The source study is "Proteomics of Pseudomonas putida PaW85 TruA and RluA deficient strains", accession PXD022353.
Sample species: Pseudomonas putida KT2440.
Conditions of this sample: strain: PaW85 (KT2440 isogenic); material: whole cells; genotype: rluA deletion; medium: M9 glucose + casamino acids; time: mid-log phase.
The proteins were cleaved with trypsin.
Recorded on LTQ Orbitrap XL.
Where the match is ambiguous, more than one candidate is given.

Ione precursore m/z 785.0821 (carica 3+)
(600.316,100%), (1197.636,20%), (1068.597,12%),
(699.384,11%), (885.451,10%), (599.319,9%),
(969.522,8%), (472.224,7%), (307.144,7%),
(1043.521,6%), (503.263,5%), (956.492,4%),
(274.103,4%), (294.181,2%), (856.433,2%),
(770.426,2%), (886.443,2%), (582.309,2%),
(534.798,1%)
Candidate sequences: {"IADEAKLDLVEISADAVPPVC[Carbamidomethyl]K": "99%"}
Modifications: carbamidomethylation on C21 | Calculated mass: 2352.2247 Da | Precursor mass error: -0.1 ppm | Backbone bonds with an ion: 12 of 21 | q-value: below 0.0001 | Protein: Translation initiation factor IF-3 (infC, Q88K26) | Location: 49-70 | Observed mass: 2352.224 Da | Order taken from the database: I1-D8, P19-V20, C21-K22
Peak annotations: 274.103: SAD internal; 294.181: VPP internal; 307.144: y2; 503.263: y4; 534.798: b10^2+; 599.319: b11^2+; 600.316: y5; 699.384: y6; 770.426: y7; 856.433: b8; 885.451: y8; 956.492: y9; 969.522: b9; 1043.521: y10; 1068.597: b10; 1197.636: b11